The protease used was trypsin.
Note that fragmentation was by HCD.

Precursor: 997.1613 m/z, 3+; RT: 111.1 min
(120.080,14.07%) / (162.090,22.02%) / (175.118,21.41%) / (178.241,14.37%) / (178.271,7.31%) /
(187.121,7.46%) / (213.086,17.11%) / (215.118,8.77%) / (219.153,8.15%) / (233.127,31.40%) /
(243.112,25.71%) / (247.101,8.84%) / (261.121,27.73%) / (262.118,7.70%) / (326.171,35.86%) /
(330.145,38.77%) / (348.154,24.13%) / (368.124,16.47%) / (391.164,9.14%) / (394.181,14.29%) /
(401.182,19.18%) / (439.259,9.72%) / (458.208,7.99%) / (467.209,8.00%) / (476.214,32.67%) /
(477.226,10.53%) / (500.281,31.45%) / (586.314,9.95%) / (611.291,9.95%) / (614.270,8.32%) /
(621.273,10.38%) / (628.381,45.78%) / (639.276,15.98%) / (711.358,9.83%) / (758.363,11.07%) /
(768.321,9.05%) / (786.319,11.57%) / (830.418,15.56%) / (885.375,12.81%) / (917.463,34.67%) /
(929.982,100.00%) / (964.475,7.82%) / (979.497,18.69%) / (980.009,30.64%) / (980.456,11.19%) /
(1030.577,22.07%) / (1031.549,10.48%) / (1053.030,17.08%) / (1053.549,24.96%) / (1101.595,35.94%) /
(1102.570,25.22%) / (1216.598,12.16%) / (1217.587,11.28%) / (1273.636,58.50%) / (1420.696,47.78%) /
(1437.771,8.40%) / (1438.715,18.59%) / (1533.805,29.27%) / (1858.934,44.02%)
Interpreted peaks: 175.118 y1 +R, 500.281 y4 +PID, 628.381 y5 +K, 917.463 y8 +SSD, 1101.595 y10 +AI, 1216.598 y11 +D, 1273.636 y12 +G, 1420.696 y13 +F, 1533.805 y14 +L, 1858.934 y17 +PDI, 929.982 y17(2+), 979.497 y18(2+) +V, 1053.030 y19(2+) +F, 1102.570 y20(2+) +V, 261.121 b2 +[Acetyl]-FA, 348.154 b3 +S, 476.214 b5 +AG, 639.276 b6 +Y, 786.319 b7 +M[Oxidation], 885.375 b8 +V, 243.112 b2-18, 330.145 b3-18, 401.182 b4-18, 458.208 b5-18, 621.273 b6-18, 162.090 a1, 233.127 a2, 213.086 internal PD, 326.171 internal PDI, 368.124 internal GYM[Oxidation], 394.181 internal M[Oxidation]VF, 120.080 immonium F
Candidates:
* [Acetyl]-FASAGYM[Oxidation]VFVPDILFGDAISSDKPIDR	90%
Mass error: +1.4 ppm | Intensity explained: 74% | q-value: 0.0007 | Residues the ladder does not order: F1-A2, A4-G5, P11-I13, A18-I19, S20-D22, P24-D26